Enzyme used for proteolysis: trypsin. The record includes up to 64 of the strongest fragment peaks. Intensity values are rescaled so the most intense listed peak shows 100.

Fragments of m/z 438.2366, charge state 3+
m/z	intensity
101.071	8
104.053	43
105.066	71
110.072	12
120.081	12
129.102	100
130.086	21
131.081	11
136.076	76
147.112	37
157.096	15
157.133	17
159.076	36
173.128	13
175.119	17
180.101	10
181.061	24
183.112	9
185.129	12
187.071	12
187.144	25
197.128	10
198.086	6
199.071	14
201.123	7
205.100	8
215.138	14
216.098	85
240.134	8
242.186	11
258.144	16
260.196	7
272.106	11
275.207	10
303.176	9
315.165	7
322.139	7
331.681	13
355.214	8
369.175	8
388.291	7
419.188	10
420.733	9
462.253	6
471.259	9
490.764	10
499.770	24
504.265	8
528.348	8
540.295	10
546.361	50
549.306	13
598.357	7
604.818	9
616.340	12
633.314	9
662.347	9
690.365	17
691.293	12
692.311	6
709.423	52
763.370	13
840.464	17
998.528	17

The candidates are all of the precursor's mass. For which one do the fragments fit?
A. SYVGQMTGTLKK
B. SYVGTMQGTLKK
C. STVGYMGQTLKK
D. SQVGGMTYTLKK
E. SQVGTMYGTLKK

SQVGTMYGTLKK, labeled E. Ion types: b and y; matched: 4 for A, 4 for B, 3 for C, 9 for D and 14 for E.

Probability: 0.99
Fragment ions:
ion	m/z
y1-H2O	129.102
b2	216.098
imm. Y	136.076
y6	709.423
y5	546.361
imm. M	104.053
y1	147.112
internal GT	159.076
internal TL-CO	187.144
y9++	499.770
y1-NH3	130.086
y7	840.464
y9	998.528
internal VGT	258.144
internal VG	157.096
b2-NH3	199.071
internal TL	215.138
y10++	549.306
internal GT-CO	131.081
internal LK	242.186
y2	275.207
internal TL-H2O	197.128
y9-H2O++	490.764
y10-H2O++	540.295
y7++	420.733
y8++	471.259
y11-NH3++	604.818
y6++	355.214
internal VGT-H2O	240.134
imm. Q	101.071
y5-H2O	528.348
internal YGT	322.139
b3	315.165
y3	388.291
b2-H2O	198.086
y8-H2O++	462.253